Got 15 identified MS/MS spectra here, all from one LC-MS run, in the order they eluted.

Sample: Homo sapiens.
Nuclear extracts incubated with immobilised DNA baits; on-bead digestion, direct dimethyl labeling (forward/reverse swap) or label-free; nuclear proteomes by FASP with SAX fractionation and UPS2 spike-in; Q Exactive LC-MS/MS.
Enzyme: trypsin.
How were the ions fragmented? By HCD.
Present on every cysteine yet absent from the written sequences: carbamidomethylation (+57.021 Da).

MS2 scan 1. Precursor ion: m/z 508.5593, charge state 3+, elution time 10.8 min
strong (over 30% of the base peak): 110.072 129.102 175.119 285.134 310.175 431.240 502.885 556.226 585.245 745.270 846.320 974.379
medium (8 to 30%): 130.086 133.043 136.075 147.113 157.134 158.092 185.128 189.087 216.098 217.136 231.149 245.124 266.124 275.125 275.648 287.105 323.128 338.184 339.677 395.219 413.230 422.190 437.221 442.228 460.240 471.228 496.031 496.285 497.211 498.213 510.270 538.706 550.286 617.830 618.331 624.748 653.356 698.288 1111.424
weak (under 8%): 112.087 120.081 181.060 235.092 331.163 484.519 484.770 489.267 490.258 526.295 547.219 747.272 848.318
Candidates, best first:
1) KFHHQTCSCYR, 0.99
Mods: only the fixed ones | Theoretical neutral mass: 1522.6558 Da | Bond coverage: 10 of 10
Explained peaks: 110.072: imm(H), 112.087: imm(R-NH3), 120.081: imm(F), 133.043: imm(C(cam)), 136.075: imm(Y), 158.092: y1-NH3+, 175.119: y1+, 266.124: int. HQ, 275.125: int. HH, 275.648: b4++, 285.134: int. FH, 331.163: b5-NH3++, 338.184: y2+, 339.677: b5++, 395.219: b3-H2O+, 413.230: b3+, 422.190: int. FHH, 498.213: y3+, 502.885: precursor-NH3+++, 547.219: y8-H2O++, 550.286: b4+, 556.226: y8++, 585.245: y4+, 624.748: y9++, 698.288: y10++, 745.270: y5+, 846.320: y6+, 974.379: y7+, 1111.424: y8+

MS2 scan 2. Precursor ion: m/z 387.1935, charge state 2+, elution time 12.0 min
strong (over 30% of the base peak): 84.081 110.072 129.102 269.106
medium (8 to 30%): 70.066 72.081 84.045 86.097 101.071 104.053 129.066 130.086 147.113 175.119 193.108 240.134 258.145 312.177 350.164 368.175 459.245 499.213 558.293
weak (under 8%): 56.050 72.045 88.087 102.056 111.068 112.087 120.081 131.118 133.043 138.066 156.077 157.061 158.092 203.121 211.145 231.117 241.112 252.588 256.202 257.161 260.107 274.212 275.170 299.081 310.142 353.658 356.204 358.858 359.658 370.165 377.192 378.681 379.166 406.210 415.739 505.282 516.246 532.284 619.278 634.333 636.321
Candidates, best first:
1) HMVMQK, 0.98
Mods: none | Theoretical neutral mass: 772.3724 Da | Bond coverage: 5 of 5
Explained peaks: 72.081: imm(V), 84.045: imm(Q-NH3), 84.081: imm(K-NH3), 101.071: imm(Q), 104.053: imm(M), 110.072: imm(H), 129.102: y1-H2O+, 130.086: y1-NH3+, 147.113: y1+, 203.121: int. MV-CO, 231.117: int. MV, 241.112: a2+, 257.161: y2-H2O+, 258.145: y2-NH3+, 260.107: int. MQ, 269.106: b2+, 275.170: y2+, 350.164: b3-H2O+, 368.175: b3+, 378.681: precursor-NH3++, 406.210: y3+, 499.213: b4+, 505.282: y4+, 636.321: y5+

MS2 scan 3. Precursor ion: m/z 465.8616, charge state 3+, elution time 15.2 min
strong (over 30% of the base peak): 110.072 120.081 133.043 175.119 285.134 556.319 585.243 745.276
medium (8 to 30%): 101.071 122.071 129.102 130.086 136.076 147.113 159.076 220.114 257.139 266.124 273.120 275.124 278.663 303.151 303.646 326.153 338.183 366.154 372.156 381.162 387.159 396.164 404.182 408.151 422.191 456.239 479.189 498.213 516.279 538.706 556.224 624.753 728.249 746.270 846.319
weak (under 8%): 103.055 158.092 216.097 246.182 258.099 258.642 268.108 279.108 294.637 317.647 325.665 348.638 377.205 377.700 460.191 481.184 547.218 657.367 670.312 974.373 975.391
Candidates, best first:
1) FHHQTCSCYR, 0.99
Mods: only the fixed ones | Theoretical neutral mass: 1394.5608 Da | Bond coverage: 9 of 9
Explained peaks: 101.071: imm(Q), 110.072: imm(H), 120.081: imm(F), 133.043: imm(C(cam)), 136.076: imm(Y), 158.092: y1-NH3+, 175.119: y1+, 257.139: a2+, 266.124: int. HQ, 275.124: int. HH, 285.134: b2+, 326.153: b5++, 338.183: y2+, 404.182: b3-H2O+, 422.191: b3+, 460.191: precursor-NH3+++, 481.184: y3-NH3+, 498.213: y3+, 547.218: y8-H2O++, 556.224: y8++, 585.243: y4+, 624.753: y9++, 728.249: y5-NH3+, 745.276: y5+, 846.319: y6+, 974.373: y7+

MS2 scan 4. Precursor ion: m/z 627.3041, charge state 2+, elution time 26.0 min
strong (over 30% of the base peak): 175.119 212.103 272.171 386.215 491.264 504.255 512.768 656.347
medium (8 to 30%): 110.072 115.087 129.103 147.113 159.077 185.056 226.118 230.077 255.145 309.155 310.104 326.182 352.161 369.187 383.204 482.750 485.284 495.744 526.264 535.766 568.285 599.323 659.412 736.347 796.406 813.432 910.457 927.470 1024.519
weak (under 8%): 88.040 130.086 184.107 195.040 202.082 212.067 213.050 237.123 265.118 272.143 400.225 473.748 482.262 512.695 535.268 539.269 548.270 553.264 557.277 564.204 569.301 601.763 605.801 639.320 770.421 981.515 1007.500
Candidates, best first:
1) DNPNR[Deamidated]GNVNPR, 0.99
Mods: citrullination on R5 | Theoretical neutral mass: 1252.5909 Da | Bond coverage: 9 of 10
Explained peaks: 88.040: a1+, 175.119: y1+, 184.107: int. NP-CO, 202.082: a2+, 212.067: b2-H2O+, 212.103: int. NP, 213.050: b2-NH3+, 230.077: b2+, 255.145: y2-NH3+, 272.171: y2+, 310.104: b3-NH3+, 369.187: y3-NH3+, 386.215: y3+, 485.284: y4+, 504.255: y9-NH3++, 512.768: y9++, 599.323: y5+, 639.320: y6-NH3+, 656.347: y6+, 796.406: y7-NH3+, 813.432: y7+, 927.470: y8+, 1007.500: y9-NH3+, 1024.519: y9+

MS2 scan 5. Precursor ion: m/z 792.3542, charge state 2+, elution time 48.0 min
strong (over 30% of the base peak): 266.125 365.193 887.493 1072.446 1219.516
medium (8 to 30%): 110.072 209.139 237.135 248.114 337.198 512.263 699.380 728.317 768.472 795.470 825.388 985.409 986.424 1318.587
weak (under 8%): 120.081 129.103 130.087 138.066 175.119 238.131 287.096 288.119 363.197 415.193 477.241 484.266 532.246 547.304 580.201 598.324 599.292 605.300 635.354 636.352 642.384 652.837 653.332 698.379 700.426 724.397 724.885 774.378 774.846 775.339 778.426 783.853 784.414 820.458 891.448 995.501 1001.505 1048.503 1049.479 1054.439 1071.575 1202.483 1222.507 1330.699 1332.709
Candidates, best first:
1) GAHVFSCGYQNSTR, 0.99
Mods: only the fixed ones | Theoretical neutral mass: 1582.6947 Da | Bond coverage: 9 of 13
Explained peaks: 110.072: imm(H), 120.081: imm(F), 175.119: y1+, 209.139: int. HV-CO, 237.135: int. HV, 238.131: a3+, 248.114: b3-H2O+, 266.125: b3+, 337.198: a4+, 363.197: y3+, 365.193: b4+, 477.241: y4+, 484.266: a5+, 512.263: b5+, 599.292: b6+, 605.300: y5+, 825.388: y7+, 985.409: y8+, 1054.439: y9-H2O+, 1072.446: y9+, 1202.483: y10-NH3+, 1219.516: y10+, 1318.587: y11+

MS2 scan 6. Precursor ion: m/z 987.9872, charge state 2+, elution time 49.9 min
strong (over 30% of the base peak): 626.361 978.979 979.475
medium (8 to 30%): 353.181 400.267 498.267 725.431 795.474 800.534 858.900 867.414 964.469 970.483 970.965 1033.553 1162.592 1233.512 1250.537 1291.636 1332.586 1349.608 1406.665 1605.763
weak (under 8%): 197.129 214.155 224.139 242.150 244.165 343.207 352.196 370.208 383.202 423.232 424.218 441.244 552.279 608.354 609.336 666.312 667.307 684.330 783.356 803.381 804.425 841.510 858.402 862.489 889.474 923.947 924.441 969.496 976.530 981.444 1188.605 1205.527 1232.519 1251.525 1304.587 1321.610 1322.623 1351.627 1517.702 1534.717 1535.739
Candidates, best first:
1) QLQAQDEEGGGHVPERPK, 0.99
Mods: none | Theoretical neutral mass: 1973.9555 Da | Bond coverage: 14 of 17
Explained peaks: 197.129: int. VP, 214.155: a2+, 224.139: b2-H2O+, 242.150: b2+, 244.165: y2+, 352.196: b3-H2O+, 353.181: b3-NH3+, 370.208: b3+, 383.202: int. PER, 400.267: y3+, 423.232: b4-H2O+, 424.218: b4-NH3+, 441.244: b4+, 552.279: b5-NH3+, 608.354: y5-H2O+, 609.336: y5-NH3+, 626.361: y5+, 667.307: b6-NH3+, 684.330: b6+, 725.431: y6+, 803.381: y15++, 858.402: y16-H2O++, 858.900: y16-NH3++, 862.489: y7+, 867.414: y16++, 923.947: y17++, 924.441: y17++ iso1, 976.530: y9+, 978.979: precursor-H2O++, 979.475: precursor-NH3++, 1033.553: y10+, 1162.592: y11+, 1232.519: b12-H2O+, 1233.512: b12-NH3+, 1250.537: b12+, 1291.636: y12+, 1321.610: a13+, 1322.623: a13+ iso1, 1332.586: b13-NH3+, 1349.608: b13+, 1406.665: y13+, 1517.702: y14-NH3+, 1534.717: y14+, 1605.763: y15+

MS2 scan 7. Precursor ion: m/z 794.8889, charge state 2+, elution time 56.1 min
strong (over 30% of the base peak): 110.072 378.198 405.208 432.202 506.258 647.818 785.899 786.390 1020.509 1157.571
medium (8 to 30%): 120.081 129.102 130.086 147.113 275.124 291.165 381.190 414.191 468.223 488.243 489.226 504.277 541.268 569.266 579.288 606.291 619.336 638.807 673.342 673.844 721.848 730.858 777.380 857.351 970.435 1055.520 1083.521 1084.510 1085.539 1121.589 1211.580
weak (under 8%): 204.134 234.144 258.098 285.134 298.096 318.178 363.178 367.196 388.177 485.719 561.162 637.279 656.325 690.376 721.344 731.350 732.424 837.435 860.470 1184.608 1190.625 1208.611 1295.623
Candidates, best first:
1) FFHHCQLIQSGSK, 0.99
Mods: only the fixed ones | Theoretical neutral mass: 1587.7616 Da | Bond coverage: 12 of 12
Explained peaks: 110.072: imm(H), 120.081: imm(F), 129.102: y1-H2O+, 130.086: y1-NH3+, 147.113: y1+, 234.144: y2+, 275.124: int. HH, 285.134: int. FH, 291.165: y3+, 298.096: int. HC, 378.198: y4+, 414.191: b3-H2O+, 432.202: b3+, 485.719: b7++, 488.243: y5-H2O+, 489.226: y5-NH3+, 506.258: y5+, 541.268: a4+, 569.266: b4+, 579.288: y10++, 606.291: b9++, 619.336: y6+, 638.807: y11-H2O++, 647.818: y11++, 721.344: y12++, 721.848: y12++ iso1, 732.424: y7+, 857.351: b6+, 860.470: y8+, 970.435: b7+, 1020.509: y9+, 1055.520: a8+, 1083.521: b8+, 1157.571: y10+, 1211.580: b9+
Probably mixed in: KDHSGQVFSVVSNGK, 2+, precursor 794.91. Ions: 204.134: y2+, 318.178: y3+, 381.190: b3+, 405.208: y4+, 468.223: b4+, 504.277: y5+, 690.376: y7+, 1085.539: b10+, 1121.589: y11+, 1184.608: b11+

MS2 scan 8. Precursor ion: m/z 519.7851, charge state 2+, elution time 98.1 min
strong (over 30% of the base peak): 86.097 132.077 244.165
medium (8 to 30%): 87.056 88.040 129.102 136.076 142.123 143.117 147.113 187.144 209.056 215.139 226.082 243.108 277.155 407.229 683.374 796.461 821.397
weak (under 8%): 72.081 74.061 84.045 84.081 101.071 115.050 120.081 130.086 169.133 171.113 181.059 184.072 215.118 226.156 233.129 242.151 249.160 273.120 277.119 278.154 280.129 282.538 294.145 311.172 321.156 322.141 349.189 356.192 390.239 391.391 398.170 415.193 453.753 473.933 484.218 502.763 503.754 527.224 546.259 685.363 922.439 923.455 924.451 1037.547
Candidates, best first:
1) NQIYIYPK, 0.98
Mods: none | Theoretical neutral mass: 1037.5546 Da | Bond coverage: 5 of 7
Explained peaks: 84.045: imm(Q-NH3), 84.081: imm(K-NH3), 86.097: imm(L/I), 87.056: a1+, 101.071: imm(Q), 129.102: y1-H2O+, 130.086: y1-NH3+, 136.076: imm(Y), 147.113: y1+, 226.082: b2-NH3+, 226.156: y2-H2O+, 242.151: int. QI, 243.108: b2+, 244.165: y2+, 249.160: int. IY-CO, 277.155: int. IY, 356.192: b3+, 390.239: int. IYI, 407.229: y3+, 683.374: y5+, 796.461: y6+

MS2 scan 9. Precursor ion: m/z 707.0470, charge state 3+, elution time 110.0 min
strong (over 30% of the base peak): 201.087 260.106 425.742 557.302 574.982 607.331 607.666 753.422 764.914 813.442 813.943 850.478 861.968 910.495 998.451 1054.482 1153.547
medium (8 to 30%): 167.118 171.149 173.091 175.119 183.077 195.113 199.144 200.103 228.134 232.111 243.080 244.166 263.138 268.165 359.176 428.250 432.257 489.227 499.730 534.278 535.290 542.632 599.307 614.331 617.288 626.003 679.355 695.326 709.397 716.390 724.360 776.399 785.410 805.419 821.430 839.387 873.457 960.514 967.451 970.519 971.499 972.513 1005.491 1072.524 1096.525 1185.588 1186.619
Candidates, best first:
1) EAVPPPPPQNNKPPVPSTPR, 0.99
Mods: none | Theoretical neutral mass: 2118.1222 Da | Bond coverage: 10 of 19
Explained peaks: 173.091: a2+, 175.119: y1+, 183.077: b2-H2O+, 201.087: b2+, 268.165: int. AVP, 425.742: y8++, 557.302: y5+, 607.331: y17+++, 607.666: y17+++ iso1, 614.331: int. PPPPPQ, 679.355: int. PPQNNK, 716.390: y13++, 753.422: y7+, 764.914: y14++, 813.442: y15++, 813.943: y15++ iso1, 850.478: y8+, 861.968: y16++, 910.495: y17++

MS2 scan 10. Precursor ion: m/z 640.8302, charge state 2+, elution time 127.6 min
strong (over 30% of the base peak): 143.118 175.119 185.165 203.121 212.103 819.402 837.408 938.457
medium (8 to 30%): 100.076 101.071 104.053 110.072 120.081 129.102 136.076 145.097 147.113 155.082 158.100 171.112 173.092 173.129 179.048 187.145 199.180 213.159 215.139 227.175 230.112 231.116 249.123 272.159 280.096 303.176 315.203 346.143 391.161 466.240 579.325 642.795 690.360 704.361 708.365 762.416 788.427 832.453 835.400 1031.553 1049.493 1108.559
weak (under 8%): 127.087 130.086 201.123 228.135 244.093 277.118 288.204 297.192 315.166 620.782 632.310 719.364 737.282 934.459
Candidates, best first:
1) ATGITEELYQR, 0.99
Mods: none | Theoretical neutral mass: 1279.6408 Da | Bond coverage: 9 of 10
Explained peaks: 101.071: imm(Q), 136.076: imm(Y), 143.118: int. GI-CO, 145.097: a2+, 155.082: b2-H2O+, 171.112: int. GI, 173.092: b2+, 175.119: y1+, 187.145: int. IT-CO, 212.103: b3-H2O+, 215.139: int. IT, 230.112: b3+, 272.159: int. TGI, 303.176: y2+, 466.240: y3+, 579.325: y4+, 632.310: precursor-NH3++, 690.360: y5-H2O+, 708.365: y5+, 819.402: y6-H2O+, 837.408: y6+, 938.457: y7+, 1108.559: y9+
Probably mixed in: MVDVMDVNTQK, 2+, precursor 640.30. Ions: 147.113: y1+, 231.116: b2+, 346.143: b3+, 704.361: y6+, 835.400: y7+, 934.459: y8+, 1049.493: y9+

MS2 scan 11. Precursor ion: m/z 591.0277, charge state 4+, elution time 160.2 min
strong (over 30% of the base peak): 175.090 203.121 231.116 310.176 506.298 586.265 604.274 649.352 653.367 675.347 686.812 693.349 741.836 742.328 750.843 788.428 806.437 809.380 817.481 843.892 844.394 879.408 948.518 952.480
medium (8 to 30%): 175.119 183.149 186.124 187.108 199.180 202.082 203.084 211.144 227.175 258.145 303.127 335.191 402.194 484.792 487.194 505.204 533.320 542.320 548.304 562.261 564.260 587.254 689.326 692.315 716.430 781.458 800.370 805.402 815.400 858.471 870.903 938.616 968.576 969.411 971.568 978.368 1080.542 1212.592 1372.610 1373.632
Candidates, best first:
1) AMTSNVASVQCDNSDKFPVYK, 0.99
Mods: only the fixed ones | Theoretical neutral mass: 2360.0777 Da | Bond coverage: 12 of 20
Explained peaks: 175.090: a2+, 187.108: int. SV, 202.082: int. SN, 203.084: b2+, 258.145: int. VAS, 303.127: int. TSN, 310.176: y2+, 402.194: int. TSNV, 487.194: b5-H2O+, 505.204: b5+, 506.298: y4+, 586.265: b6-H2O+, 587.254: b6-NH3+, 604.274: b6+, 653.367: y5+, 686.812: y11++, 741.836: y12-H2O++, 742.328: y12-NH3++, 750.843: y12++, 781.458: y6+, 800.370: y13++, 843.892: y14++, 844.394: b9-NH3+, 870.903: y15-NH3++, 879.408: y15++, 1080.542: y9-NH3+, 1212.592: y10+, 1372.610: y11+

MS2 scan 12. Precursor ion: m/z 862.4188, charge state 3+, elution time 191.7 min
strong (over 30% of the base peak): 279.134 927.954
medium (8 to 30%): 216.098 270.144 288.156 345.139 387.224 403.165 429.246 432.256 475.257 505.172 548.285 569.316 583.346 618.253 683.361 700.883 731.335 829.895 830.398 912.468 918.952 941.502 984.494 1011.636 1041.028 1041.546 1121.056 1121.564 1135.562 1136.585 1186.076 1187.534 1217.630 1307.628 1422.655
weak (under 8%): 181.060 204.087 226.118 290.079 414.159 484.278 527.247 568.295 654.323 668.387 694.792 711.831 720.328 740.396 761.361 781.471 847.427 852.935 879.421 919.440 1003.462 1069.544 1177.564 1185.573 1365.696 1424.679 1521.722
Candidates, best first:
1) SQECLIPVHVDGDGHCLVHAVSR, 0.99
Mods: only the fixed ones | Theoretical neutral mass: 2584.2275 Da | Bond coverage: 16 of 22
Explained peaks: 216.098: b2+, 290.079: int. EC, 345.139: b3+, 403.165: int. ECL, 432.256: y4+, 505.172: b4+, 548.285: int. PVHVD, 568.295: y10++, 569.316: y5+, 618.253: b5+, 654.323: y12++, 668.387: y6+, 711.831: y13++, 731.335: b6+, 761.361: y14++, 781.471: y7+, 829.895: y15++, 830.398: y15++ iso1, 879.421: y16++, 918.952: y17-H2O++, 919.440: y17-NH3++, 927.954: y17++, 941.502: y8+, 984.494: y18++, 1041.028: y19++, 1121.056: y20++, 1121.564: y20++ iso1, 1135.562: y10+, 1185.573: y21++, 1307.628: y12+, 1422.655: y13+, 1521.722: y14+

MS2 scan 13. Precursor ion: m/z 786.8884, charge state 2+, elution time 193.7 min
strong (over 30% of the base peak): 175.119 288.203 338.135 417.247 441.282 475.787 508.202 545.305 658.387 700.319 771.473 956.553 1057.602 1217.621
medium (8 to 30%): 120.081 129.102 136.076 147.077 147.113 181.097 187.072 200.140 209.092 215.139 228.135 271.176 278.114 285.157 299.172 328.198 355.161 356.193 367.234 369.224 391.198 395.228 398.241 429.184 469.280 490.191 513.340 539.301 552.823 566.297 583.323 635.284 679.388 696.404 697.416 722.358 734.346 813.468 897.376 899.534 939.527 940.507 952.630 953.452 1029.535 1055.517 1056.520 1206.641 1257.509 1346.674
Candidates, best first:
1) EPECTGQLIQELR, 0.99
Mods: only the fixed ones | Theoretical neutral mass: 1571.7614 Da | Bond coverage: 11 of 12
Explained peaks: 175.119: y1+, 209.092: b2-H2O+, 271.176: y2-NH3+, 288.203: y2+, 299.172: int. GQL, 338.135: b3-H2O+, 417.247: y3+, 545.305: y4+, 658.387: y5+, 771.473: y6+, 897.376: b8-H2O+, 899.534: y7+, 939.527: y8-NH3+, 956.553: y8+, 1057.602: y9+, 1217.621: y10+, 1346.674: y11+

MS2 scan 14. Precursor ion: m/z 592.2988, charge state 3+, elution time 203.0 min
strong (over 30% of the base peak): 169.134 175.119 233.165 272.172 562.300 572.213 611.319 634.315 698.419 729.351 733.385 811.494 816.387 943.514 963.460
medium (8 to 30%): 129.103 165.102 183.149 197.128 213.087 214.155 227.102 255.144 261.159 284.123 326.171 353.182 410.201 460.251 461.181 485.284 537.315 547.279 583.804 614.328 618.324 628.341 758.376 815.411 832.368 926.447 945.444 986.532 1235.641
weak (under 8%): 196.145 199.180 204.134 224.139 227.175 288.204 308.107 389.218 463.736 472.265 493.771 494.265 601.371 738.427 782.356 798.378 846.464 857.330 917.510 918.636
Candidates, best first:
1) FLPEGCQPLVSSAVDR, 0.99
Mods: only the fixed ones | Theoretical neutral mass: 1773.8720 Da | Bond coverage: 9 of 15
Explained peaks: 175.119: y1+, 233.165: a2+, 261.159: b2+, 284.123: int. PEG, 389.218: y3+, 460.251: y4+, 472.265: y9++, 547.279: y5+, 572.213: int. PEGCQ, 634.315: y6+, 733.385: y7+, 832.368: b7+, 846.464: y8+, 943.514: y9+

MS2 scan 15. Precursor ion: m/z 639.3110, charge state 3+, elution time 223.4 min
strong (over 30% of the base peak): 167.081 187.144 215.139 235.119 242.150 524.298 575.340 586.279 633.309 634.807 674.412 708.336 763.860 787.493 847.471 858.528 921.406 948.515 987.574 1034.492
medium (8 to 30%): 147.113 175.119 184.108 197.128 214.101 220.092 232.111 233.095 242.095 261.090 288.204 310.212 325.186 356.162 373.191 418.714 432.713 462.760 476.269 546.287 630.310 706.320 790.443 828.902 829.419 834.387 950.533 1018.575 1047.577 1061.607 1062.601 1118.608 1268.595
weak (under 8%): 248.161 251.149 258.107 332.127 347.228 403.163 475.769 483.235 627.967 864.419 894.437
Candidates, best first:
1) QMLQFPHISQCEELR, 0.99
Mods: only the fixed ones | Theoretical neutral mass: 1914.9080 Da | Bond coverage: 13 of 14
Explained peaks: 175.119: y1+, 232.111: a2+, 235.119: int. PH, 242.095: b2-H2O+, 242.150: int. LQ, 251.149: int. HI, 288.204: y2+, 356.162: b3-NH3+, 373.191: b3+, 432.713: b7-H2O++, 483.235: b4-H2O+, 546.287: y4+, 586.279: y9++, 630.310: b5-H2O+, 633.309: precursor-H2O+++, 634.807: y10++, 706.320: y5+, 708.336: y11++, 763.860: y12-NH3++, 828.902: y13++, 834.387: y6+, 864.419: b7-H2O+, 894.437: y14++, 921.406: y7+, 1034.492: y8+, 1268.595: y10+